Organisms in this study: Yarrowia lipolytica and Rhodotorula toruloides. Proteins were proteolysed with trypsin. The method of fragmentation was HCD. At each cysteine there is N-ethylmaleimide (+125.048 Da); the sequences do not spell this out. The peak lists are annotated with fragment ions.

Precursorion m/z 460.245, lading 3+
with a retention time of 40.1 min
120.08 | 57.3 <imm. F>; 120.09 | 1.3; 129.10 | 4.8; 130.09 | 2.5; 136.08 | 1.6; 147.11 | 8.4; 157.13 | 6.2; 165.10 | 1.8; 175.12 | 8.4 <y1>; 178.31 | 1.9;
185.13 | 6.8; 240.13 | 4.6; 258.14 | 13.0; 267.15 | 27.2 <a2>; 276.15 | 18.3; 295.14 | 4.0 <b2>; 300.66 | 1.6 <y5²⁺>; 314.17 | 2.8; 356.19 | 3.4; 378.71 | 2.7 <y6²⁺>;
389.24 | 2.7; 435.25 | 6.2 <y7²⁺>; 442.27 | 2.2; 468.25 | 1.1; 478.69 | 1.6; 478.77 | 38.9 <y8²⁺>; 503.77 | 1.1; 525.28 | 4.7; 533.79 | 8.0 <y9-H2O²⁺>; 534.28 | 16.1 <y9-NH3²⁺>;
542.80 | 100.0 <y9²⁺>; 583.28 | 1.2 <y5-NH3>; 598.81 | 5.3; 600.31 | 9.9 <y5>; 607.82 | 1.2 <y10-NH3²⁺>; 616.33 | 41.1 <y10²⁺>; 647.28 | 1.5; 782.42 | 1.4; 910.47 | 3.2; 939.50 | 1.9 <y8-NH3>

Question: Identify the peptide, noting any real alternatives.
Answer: FFQSLRPQAER
Match confidence: 0.99
Not ruled out: nothing close

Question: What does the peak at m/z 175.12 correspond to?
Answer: m/z 175.12 = y1; the last residue (R), charge 1+.

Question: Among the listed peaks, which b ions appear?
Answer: b2.